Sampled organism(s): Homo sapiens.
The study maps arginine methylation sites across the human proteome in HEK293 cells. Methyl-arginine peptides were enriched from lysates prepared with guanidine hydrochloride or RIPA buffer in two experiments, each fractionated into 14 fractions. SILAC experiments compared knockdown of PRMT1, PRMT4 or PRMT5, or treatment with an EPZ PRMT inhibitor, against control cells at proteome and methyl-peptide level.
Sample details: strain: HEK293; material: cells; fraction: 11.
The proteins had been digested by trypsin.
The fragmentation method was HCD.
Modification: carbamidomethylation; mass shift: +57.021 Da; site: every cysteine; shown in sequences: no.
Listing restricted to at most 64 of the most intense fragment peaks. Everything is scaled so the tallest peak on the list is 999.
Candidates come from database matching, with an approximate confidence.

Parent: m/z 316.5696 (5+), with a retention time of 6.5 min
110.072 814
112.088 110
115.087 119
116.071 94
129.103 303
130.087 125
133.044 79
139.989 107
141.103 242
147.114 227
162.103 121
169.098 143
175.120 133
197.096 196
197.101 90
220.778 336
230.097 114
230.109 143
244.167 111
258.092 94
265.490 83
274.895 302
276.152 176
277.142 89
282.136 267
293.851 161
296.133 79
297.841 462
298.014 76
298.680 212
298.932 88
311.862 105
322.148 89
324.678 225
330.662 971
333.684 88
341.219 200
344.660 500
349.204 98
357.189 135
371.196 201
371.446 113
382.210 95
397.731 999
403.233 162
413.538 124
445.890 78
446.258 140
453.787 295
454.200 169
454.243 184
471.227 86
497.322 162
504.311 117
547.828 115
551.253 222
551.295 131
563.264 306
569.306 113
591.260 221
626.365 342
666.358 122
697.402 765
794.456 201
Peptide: PCHRHPPAERPPK, probability 99%
Chemical formula: C68H107N25O17S | Error: +7.5 ppm | From protein: DBF4-type zinc finger-containing protein 2 (ZDBF2, Q9HCK1) | Protein positions: 1916-1928 | Organism: Homo sapiens | Precursor neutral mass: 1577.812 Da
Ions assigned:
110.072  Imm-H
112.088  Imm-R-NH3
129.103  y_1-H2O
130.087  y_1-NH3
133.044  Imm-C(cam)
141.103  int(PA-CO)
147.114  y_1
169.098  int(PA)
230.097  a_2
230.109  b_5^3
244.167  y_2
258.092  b_2
265.490  y_7^3
297.841  y_8^3
341.219  y_3
344.660  b_5^2
349.204  y_6^2
357.189  int(AER)
397.731  y_7^2
413.538  b_10^3
445.890  b_11^3
446.258  y_8^2
454.200  int(CHR)
454.243  int(PAER)
497.322  y_4
551.253  b_4
551.295  int(PPAER)
591.260  int(CHRH)
626.365  y_5
697.402  y_6
794.456  y_7